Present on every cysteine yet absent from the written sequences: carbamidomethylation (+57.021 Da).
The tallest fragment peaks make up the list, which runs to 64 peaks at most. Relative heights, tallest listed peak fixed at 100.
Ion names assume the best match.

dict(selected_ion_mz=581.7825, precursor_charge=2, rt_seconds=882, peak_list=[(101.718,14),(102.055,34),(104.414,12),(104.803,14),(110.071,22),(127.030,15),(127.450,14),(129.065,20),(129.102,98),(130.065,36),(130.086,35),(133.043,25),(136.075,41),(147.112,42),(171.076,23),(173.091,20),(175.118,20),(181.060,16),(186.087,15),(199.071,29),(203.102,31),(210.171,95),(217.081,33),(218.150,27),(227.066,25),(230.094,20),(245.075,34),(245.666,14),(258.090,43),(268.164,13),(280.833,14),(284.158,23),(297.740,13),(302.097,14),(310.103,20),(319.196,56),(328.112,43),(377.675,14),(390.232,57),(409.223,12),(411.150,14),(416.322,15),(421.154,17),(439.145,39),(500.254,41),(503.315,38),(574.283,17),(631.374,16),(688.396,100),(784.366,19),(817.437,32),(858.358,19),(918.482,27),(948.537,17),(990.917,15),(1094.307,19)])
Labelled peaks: {"a1": 102.06, "y1-H2O": 129.10, "y1-NH3": 130.09, "y1": 147.11, "a2": 217.08, "y2": 218.15, "b2-H2O": 227.07, "b2": 245.08, "y3": 319.20, "b3-H2O": 328.11, "y4": 390.23, "y8^2": 409.22, "y5": 503.32, "y6": 631.37, "y7": 688.40, "y8": 817.44, "y9": 918.48}
Best match: EDTEGQIATAK
Chance of being right: 99%
Mods: none
Intensity explained: 45%
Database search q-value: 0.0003
Precursor neutral mass: 1161.550 Da

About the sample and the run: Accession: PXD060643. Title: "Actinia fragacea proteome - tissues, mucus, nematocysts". The sample was sourced from Actinia fragacea. The sample: extract: SDT buffer protein extract, trypsin digest. Digestion enzyme: trypsin. MS used: Q Exactive HF.